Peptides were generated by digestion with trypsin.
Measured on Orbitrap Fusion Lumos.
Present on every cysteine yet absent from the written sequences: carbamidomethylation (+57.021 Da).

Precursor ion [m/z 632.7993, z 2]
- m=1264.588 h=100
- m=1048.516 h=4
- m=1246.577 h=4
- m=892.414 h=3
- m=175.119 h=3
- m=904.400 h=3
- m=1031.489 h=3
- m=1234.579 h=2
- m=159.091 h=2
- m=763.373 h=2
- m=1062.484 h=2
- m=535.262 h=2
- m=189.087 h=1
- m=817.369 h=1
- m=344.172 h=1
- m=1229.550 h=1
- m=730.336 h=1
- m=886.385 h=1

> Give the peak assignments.
175.119 is y1 +R, 535.262 is y4 +SSW, 763.373 is y6 +EV, 892.414 is y7 +E, 1048.516 is y8 +R, 730.336 is b6, 817.369 is b7 +S, 904.400 is b8 +S, 344.172 is y2-NH3, 1031.489 is y8-NH3, 886.385 is b8-H2O, 189.087 is a2, 1264.588 is precursor, 159.091 is immonium W

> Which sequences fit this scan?
SEREEVSSWR (confidence 0.99)

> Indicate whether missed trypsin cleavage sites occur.
No cut occurred after R3, so the count is 1.

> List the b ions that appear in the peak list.
b6, b7 and b8.

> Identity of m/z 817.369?
Identity of m/z 817.369: b7 - the first 7 residues (SEREEVS), charge 1+.